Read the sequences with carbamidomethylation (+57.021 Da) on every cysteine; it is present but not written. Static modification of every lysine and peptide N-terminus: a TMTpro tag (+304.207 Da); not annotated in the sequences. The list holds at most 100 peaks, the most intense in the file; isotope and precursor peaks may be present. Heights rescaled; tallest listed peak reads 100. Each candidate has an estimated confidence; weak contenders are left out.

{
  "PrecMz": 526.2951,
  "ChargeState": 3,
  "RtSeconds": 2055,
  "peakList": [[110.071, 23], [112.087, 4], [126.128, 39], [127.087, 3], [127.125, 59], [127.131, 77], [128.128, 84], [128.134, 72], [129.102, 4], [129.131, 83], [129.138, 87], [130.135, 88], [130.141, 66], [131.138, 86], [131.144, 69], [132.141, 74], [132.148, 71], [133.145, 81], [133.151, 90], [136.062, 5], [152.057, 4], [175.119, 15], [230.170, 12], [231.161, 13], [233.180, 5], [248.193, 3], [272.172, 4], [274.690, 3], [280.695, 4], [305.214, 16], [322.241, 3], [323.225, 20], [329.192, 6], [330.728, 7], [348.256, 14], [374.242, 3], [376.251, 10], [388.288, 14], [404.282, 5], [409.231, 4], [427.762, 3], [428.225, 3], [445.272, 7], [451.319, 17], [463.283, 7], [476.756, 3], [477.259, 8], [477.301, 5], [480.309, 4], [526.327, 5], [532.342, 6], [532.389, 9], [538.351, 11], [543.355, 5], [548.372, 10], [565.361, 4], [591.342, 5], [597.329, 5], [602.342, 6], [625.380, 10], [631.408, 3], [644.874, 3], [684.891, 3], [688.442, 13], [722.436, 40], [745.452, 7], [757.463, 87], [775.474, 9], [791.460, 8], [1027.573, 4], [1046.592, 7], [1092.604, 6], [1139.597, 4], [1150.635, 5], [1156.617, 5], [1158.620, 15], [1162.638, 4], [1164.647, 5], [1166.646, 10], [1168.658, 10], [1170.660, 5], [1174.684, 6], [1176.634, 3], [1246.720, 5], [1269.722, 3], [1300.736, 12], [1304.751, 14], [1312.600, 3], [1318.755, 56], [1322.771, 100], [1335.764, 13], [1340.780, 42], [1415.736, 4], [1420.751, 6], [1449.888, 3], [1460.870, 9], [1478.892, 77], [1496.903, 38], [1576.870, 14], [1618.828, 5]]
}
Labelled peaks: 451.319 -> y1 +K | 538.351 -> y2 +S | 625.380 -> y3 +S | 722.436 -> y4 +P | 231.161 -> b1++ +R | 280.695 -> b2++ +V | 688.442 -> b3 +Q | 428.225 -> b4++ +S[+79.9663] | 791.460 -> y5-H3PO4 | 543.355 -> b2-NH3 | 757.463 -> b4-H3PO4 | 427.762 -> b5-H3PO4++ | 532.389 -> a2 | 1576.870 -> p | 112.087 -> imm R-NH3 | 305.214 -> cleaved tag | 126.128 -> tag reporter | 127.125 -> tag reporter | 127.131 -> tag reporter | 128.128 -> tag reporter | 128.134 -> tag reporter | 129.131 -> tag reporter | 129.138 -> tag reporter | 130.135 -> tag reporter | 130.141 -> tag reporter | 131.138 -> tag reporter | 131.144 -> tag reporter | 132.141 -> tag reporter | 132.148 -> tag reporter | 133.145 -> tag reporter | 133.151 -> tag reporter
Peptide: RVQS[+79.9663]PSSK
Match probability: 99%
Mods: phosphorylation on S4
Precursor error: +0.2 ppm
Taxon: Rattus norvegicus
Observed mass: 1575.863 Da

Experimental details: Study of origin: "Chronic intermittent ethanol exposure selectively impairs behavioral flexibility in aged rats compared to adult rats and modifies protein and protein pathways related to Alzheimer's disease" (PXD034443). Species: Rattus norvegicus. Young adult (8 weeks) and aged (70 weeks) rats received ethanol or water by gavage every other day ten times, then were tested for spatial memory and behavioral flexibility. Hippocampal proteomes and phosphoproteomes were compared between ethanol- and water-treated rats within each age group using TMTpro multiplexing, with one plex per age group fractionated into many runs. Sample conditions: material: hippocampus; time: aged (70 weeks old at start); extract: phosphopeptide enrichment; tmt mix: ethanol gavage and water gavage rats; fraction: 4. The digestion used trypsin. Note that the instrument was Q Exactive HF.